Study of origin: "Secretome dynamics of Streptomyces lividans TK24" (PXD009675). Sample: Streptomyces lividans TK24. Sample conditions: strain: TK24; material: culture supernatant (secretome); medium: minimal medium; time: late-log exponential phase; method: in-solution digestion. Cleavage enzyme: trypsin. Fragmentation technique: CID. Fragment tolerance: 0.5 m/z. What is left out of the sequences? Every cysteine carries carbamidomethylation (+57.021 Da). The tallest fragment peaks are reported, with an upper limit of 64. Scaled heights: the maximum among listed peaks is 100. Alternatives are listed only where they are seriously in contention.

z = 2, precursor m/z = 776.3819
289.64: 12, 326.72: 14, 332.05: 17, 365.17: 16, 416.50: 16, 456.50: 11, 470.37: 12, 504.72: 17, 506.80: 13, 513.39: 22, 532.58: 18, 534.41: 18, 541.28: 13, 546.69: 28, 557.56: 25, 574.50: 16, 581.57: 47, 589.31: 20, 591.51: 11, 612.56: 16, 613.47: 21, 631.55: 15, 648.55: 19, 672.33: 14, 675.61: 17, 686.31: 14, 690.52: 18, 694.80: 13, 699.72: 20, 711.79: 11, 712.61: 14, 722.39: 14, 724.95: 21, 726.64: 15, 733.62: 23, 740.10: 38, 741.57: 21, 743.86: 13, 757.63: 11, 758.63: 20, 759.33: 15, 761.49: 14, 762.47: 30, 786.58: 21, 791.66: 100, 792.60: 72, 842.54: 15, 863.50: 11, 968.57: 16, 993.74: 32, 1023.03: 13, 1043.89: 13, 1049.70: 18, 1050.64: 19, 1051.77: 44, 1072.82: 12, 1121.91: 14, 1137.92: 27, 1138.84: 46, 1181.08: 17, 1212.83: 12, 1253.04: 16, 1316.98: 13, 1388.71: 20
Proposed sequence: IGEDSGSDPLTGYLK (secure, 99%)
Modifications: none; Chemical formula: C67H106N16O26; Theoretical neutral mass: 1550.7464 Da; Error: +1.8 ppm; Intensity explained: 21%; Bond coverage: 7 of 14; Organism: Streptomyces lividans; Neutral mass: 1550.749 Da; Stretches of unproven order: I1-D4, S7-D8, G12-K15
Peak assignments: y5 at 581.57, y6 at 694.80, y7 at 791.66, y9 at 993.74, y10 at 1050.64, y11 at 1137.92, b8 at 761.49, b11 at 1072.82, b6-H2O at 541.28